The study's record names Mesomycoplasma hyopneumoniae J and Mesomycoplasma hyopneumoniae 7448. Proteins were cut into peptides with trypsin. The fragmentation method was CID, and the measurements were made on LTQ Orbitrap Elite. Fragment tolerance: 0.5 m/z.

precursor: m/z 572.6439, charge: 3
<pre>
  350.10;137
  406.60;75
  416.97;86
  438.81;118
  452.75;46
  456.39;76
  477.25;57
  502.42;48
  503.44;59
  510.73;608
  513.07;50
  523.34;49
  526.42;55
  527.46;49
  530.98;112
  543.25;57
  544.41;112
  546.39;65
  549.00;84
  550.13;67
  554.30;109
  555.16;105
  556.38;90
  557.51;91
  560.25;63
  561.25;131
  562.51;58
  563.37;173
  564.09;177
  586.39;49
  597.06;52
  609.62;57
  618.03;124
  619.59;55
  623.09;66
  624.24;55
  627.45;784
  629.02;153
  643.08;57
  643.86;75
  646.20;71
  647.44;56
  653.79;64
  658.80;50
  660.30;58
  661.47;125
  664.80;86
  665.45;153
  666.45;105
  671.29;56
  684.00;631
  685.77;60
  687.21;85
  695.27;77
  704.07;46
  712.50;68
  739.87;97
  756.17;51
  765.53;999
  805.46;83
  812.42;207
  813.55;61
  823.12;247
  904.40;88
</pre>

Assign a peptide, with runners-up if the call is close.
{"ADYIGREVFYNLKK": "99%"}

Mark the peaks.
- 350.10: b3
- 452.75: b8++
- 502.42: y4
- 510.73: y12+++
- 526.42: b9++
- 627.45: y10++
- 664.80: b11++
- 665.45: y5
- 684.00: y11++
- 765.53: y12++
- 805.46: b7
- 812.42: y6
- 813.55: y6 isotope
- 823.12: y13++
- 904.40: b8

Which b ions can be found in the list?
b3, b7, b8, b9 and b11.

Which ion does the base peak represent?
It is y12++ at m/z 765.53: the last 12 residues (YIGREVFYNLKK), charge 2+.

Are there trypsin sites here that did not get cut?
The enzyme failed to cut after R6 and K13, giving a count of 2.

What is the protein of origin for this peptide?
Enolase (eno, Q4A8B5, Mesomycoplasma hyopneumoniae), residues 439 to 452.